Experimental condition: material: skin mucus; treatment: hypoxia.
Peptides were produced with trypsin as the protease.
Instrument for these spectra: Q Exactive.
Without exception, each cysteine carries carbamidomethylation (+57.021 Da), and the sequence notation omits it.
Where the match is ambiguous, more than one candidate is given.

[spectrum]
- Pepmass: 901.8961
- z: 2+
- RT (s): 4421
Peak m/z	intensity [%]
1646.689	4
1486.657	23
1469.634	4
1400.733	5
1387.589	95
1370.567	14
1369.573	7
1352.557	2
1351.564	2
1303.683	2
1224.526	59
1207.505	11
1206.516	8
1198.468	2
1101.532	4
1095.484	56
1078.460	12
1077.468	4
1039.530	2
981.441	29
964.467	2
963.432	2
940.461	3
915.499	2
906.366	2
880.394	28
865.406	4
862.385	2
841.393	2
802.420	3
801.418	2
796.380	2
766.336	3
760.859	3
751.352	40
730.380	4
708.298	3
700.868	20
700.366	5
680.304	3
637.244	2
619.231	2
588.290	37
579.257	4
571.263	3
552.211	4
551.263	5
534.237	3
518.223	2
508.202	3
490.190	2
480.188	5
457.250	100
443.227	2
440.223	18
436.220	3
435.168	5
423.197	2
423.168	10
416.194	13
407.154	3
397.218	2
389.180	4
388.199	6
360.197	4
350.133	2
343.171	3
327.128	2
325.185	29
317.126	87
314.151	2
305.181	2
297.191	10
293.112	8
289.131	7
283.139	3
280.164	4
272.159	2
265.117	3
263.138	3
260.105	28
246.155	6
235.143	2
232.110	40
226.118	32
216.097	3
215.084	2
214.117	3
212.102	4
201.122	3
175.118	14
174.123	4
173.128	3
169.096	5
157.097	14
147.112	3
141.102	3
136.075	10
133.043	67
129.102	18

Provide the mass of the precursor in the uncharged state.
M = (m/z − 1.00728) × 2 = 1801.778 Da.

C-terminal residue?
Residue: arginine (R).

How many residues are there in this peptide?
Residue count: 15.

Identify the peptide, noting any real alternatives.
GVCVYENTEYMPNAR (confidence 0.99)

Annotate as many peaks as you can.
y4: 457.250
y11: 1387.589
b3: 317.126
imm. C(cam): 133.043
y10: 1224.526
y9: 1095.484
y6: 751.352
internal VC-CO: 232.110
y5: 588.290
y8: 981.441
internal VC: 260.105
y7: 880.394
y12: 1486.657
a2: 129.102
y4-NH3: 440.223
y11-NH3: 1370.567
b2: 157.097
y1: 175.118
b4: 416.194
y9-NH3: 1078.460
y10-NH3: 1207.505
internal CVY: 423.168
imm. Y: 136.075
y10-H2O: 1206.516
internal YE: 293.112
a3: 289.131
y11-H2O: 1369.573
a4: 388.199
y2: 246.155
a5: 551.263
internal CVYE: 552.211
y12-NH3: 1469.634
y13: 1646.689
internal PN: 212.102
y9-H2O: 1077.468
b5: 579.257
y3: 360.197
y5-NH3: 571.263
y3-NH3: 343.171
internal PNA: 283.139
b6: 708.298
internal YE-CO: 265.117
internal YEN: 407.154
a6: 680.304
internal NT: 216.097
internal VY: 263.138
internal YENT: 508.202
y7-H2O: 862.385
b8-NH3: 906.366
internal VY-CO: 235.143
y8-H2O: 963.432
b10-NH3: 1198.468

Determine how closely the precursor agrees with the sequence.
m/z calculated: 901.8955. Resulting error: +0.7 ppm.

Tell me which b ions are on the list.
b2, b3, b4, b5 and b6.

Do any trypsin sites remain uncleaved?
No, none.

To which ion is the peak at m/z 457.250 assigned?
What appears at m/z 457.250 is y4, namely the last 4 residues (PNAR), charge 1+.